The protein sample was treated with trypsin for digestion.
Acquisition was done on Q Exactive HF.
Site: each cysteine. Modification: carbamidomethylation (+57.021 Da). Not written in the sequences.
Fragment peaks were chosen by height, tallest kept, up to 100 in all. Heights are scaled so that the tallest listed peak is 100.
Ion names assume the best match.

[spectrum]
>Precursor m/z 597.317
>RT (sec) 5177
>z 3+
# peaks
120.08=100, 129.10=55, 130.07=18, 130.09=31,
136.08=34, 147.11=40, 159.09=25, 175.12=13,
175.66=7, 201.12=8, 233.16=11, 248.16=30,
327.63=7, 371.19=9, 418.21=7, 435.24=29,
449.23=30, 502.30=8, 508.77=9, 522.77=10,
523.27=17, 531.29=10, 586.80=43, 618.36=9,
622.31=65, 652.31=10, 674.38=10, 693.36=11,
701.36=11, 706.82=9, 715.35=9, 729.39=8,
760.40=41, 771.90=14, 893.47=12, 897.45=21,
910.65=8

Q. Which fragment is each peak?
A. 120.08 [Imm-F]; 129.10 [y(1)-H2O]; 130.09 [y(1)-NH3]; 147.11 [y(1)]; 159.09 [Imm-W]; 233.16 [a(2)]; 248.16 [y(2)]; 449.23 [b(7)++]; 522.77 [b(8)++]; 586.80 [b(9)++]; 618.36 [y(5)]; 622.31 [b(10)++]; 715.35 [b(11)++]; 729.39 [y(6)-NH3]; 760.40 [b(6)]; 771.90 [b(12)++]; 893.47 [y(7)]; 897.45 [b(7)]

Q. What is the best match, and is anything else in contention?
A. FLRDLDHFQAWLTK, probability 99%

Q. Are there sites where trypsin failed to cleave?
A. n = 1; after R3.

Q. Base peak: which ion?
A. m/z 120.08: Imm-F, the immonium ion of phenylalanine.

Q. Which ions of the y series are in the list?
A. y1, y2, y5 and y7.

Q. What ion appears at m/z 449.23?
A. The peak at m/z 449.23 is assigned to b(7)++, which represents the first 7 residues (FLRDLDH), charge 2+.